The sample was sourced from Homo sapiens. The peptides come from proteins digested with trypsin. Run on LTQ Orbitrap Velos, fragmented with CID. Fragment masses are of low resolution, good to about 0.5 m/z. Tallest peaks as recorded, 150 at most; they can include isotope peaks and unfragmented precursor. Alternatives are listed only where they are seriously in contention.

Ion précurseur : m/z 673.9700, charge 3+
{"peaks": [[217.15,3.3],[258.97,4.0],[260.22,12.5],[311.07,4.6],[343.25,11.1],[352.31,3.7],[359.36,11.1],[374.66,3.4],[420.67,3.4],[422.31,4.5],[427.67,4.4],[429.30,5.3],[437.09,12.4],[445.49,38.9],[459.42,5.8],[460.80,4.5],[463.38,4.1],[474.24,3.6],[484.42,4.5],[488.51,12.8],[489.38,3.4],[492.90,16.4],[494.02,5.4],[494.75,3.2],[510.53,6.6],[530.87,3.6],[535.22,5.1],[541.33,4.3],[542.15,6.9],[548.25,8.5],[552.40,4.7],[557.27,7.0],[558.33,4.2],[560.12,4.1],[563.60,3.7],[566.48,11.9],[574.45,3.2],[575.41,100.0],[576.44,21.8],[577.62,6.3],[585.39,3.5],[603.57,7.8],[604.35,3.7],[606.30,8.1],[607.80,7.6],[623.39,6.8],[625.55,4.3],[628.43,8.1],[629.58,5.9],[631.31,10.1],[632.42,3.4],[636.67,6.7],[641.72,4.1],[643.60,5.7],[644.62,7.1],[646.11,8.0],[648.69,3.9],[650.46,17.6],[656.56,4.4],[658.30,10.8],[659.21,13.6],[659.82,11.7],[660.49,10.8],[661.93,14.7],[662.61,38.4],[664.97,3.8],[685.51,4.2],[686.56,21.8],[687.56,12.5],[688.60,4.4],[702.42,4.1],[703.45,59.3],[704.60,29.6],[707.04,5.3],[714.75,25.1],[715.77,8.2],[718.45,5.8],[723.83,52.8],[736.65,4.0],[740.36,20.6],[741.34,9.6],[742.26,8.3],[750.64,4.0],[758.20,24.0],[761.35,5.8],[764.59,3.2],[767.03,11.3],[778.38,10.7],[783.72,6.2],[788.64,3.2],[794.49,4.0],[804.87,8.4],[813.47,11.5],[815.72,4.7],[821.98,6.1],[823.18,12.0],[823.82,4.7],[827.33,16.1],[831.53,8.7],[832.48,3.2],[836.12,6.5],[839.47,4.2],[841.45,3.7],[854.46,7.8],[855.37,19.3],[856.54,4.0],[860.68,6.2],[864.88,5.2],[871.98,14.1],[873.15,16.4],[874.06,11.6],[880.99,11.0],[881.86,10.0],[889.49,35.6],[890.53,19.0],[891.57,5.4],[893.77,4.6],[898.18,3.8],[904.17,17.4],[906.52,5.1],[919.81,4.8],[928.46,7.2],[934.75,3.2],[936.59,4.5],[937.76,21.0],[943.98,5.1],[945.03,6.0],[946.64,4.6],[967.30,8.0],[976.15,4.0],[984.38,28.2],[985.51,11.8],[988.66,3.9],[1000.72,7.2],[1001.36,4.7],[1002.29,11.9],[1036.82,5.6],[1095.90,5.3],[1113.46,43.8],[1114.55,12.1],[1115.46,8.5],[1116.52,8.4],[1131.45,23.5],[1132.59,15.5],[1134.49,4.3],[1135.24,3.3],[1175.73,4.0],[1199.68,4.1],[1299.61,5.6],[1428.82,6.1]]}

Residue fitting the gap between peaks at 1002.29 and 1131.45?
The match is glutamate (E): gap 129.16, residue mass 129.04.

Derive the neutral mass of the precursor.
2018.888 Da, found by subtracting 1.00728 from the m/z and multiplying the difference by 3.

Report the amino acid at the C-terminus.
K, lysine.

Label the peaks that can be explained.
- 217.15: b(2)
- 260.22: y(2)
- 359.36: y(3)
- 437.09: b(8)++
- 445.49: y(7)++
- 492.90: b(9)-H2O++
- 566.48: b(10)++
- 574.45: y(9)++
- 575.41: y(5)
- 576.44: y(5) iso1
- 650.46: b(11)-H2O++
- 659.21: b(11)++
- 703.45: y(6)
- 704.60: y(6) iso1
- 740.36: b(7)-H2O
- 741.34: b(7)-H2O iso1
- 767.03: b(13)++
- 831.53: b(14)++
- 855.37: b(8)-H2O
- 856.54: b(8)-H2O iso1
- 871.98: b(15)-H2O++
- 880.99: b(15)++
- 889.49: y(7)
- 890.53: y(7) iso1
- 984.38: b(9)-H2O
- 985.51: b(9)-H2O iso1
- 1002.29: b(9)
- 1113.46: b(10)-H2O
- 1114.55: b(10)-H2O iso1
- 1131.45: b(10)
- 1132.59: b(10) iso1

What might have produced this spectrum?
ESDAHAFDEEWQSEVLK [secure, 99%]

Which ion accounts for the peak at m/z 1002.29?
The ion b(9) gives the peak at m/z 1002.29; it corresponds to the first 9 residues (ESDAHAFDE), charge 1+.

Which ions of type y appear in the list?
y2, y3, y5, y6, y7 and y9.

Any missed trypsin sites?
No, none.